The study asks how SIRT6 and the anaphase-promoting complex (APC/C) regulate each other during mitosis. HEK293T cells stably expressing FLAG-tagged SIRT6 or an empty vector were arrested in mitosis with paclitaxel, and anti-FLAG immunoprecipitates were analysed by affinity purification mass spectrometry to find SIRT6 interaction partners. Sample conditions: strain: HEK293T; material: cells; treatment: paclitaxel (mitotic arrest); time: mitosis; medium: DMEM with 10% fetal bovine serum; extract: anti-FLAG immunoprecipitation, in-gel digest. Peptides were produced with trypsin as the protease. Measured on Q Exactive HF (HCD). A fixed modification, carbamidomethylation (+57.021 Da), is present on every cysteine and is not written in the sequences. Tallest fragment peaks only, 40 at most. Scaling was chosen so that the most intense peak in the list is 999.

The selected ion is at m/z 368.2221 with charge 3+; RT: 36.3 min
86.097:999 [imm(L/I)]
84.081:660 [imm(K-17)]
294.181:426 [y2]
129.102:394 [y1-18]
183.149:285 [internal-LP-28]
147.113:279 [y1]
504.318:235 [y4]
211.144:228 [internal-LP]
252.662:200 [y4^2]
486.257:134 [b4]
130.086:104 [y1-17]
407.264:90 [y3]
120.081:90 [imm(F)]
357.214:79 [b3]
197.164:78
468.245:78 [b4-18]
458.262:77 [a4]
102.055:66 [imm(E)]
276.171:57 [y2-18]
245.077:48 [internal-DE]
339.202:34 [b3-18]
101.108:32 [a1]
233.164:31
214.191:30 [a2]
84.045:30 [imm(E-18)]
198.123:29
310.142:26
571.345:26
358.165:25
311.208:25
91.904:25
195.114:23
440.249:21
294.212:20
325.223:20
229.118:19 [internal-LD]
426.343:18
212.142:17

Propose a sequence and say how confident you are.
1) KLDELPIFK | 0.99

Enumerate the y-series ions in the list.
y1, y2, y3 and y4.

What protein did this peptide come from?
Histone-lysine N-methyltransferase SETD2 (SETD2, Q9BYW2), residues 629 to 637.

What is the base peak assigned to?
m/z: 86.097 | Ion: imm(L/I) | Description: the immonium ion of leucine or isoleucine

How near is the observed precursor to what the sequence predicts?
The m/z should be 368.2217 in theory, so the error is +1.0 ppm.